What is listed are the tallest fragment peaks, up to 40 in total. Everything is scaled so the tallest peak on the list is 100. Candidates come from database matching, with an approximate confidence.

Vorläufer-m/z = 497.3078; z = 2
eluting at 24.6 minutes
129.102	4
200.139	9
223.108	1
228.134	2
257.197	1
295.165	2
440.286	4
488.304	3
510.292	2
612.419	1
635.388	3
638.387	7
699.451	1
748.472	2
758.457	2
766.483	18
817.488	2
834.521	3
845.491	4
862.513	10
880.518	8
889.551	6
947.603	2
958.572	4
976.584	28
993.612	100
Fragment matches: 295.165 (y2+); 510.292 (y4+); 638.387 (y5+); 766.483 (y6+); 440.286 (y7++); 228.134 (b2+); 612.419 (b5+); 699.451 (b6+); 862.513 (b7+); 748.472 (y6-H2O+); 845.491 (b7-NH3+); 200.139 (a2+); 834.521 (a7+); 488.304 (parent-H2O++); 993.612 (parent+)
Top candidate: NLKKKSYL (99%)
PTMs: none; Molecular formula: C46H80N12O12; Monoisotopic mass: 992.6019 Da; Error: -0.8 ppm; Matched intensity: 74%; Backbone bonds with an ion: 7 of 7; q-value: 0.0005; Precursor neutral mass: 992.601 Da; Order not fixed by the main ion series: none

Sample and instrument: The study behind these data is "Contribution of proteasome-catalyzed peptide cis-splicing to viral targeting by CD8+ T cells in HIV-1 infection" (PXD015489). Biological source: Homo sapiens. Sample conditions: strain: C8166; material: T cell line cells; treatment: uninfected; extract: HLA class I-bound peptides (W6/32 immunoprecipitation). Was there a digestion step? No, the peptides were measured without protease treatment. Acquired on Orbitrap Fusion Lumos.